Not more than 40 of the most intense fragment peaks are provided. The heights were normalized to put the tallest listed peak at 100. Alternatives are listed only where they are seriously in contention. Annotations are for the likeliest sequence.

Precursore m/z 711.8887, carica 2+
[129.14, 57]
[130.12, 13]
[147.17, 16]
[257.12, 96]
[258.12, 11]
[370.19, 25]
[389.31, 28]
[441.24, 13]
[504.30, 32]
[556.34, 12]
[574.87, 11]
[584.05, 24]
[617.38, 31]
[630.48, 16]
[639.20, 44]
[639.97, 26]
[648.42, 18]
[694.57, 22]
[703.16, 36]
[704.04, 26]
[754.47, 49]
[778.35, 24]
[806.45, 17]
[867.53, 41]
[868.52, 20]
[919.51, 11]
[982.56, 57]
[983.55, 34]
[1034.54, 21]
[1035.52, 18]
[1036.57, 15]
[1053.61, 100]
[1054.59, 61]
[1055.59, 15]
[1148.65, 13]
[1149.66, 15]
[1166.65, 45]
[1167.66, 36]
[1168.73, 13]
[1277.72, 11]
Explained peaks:
| m/z | ion |
|---|---|
| 1053.61 | y8 |
| 257.12 | b2 |
| 1054.59 | y8+i |
| 129.14 | y1-H2O |
| 1166.65 | y9 |
| 639.20 | b10²⁺ or y10-H2O²⁺ |
| 1167.66 | y9+i |
| 703.16 | p-H2O²⁺ |
| 389.31 | y3 |
| 370.19 | b3 |
| 584.05 | y9²⁺ |
| 1034.54 | b8 |
| 1035.52 | b8+i |
| 147.17 | y1 |
| 630.48 | y5 |
| 1149.66 | y9-NH3 |
| 1148.65 | y9-H2O |
| 574.87 | y9-H2O²⁺ |
| 1277.72 | y10-NH3 |
Best match: QKLEM[Oxidation]M[Oxidation]IKELK (95%)
Chemical formula: C61H111N15O19S2; Theoretical neutral mass: 1421.7622 Da; Error: +0.4 ppm; Cleavages seen: 5 of 10; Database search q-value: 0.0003; Source protein: Ski-like protein (SKIL, P12757); Organism: Homo sapiens; Precursor neutral mass: 1421.763 Da; Residues the ladder does not order: Q1-K2, E4-M6, I7-K8, E9-L10

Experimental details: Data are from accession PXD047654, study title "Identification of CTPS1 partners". The sample is from Homo sapiens. The sample: strain: HEK293T; material: cells; extract: GFP-Trap immunoprecipitate, on-bead tryptic digest. The peptides result from digestion with trypsin. Spectra were recorded on Orbitrap Fusion using HCD fragmentation. Fragment tolerance: 0.5 m/z.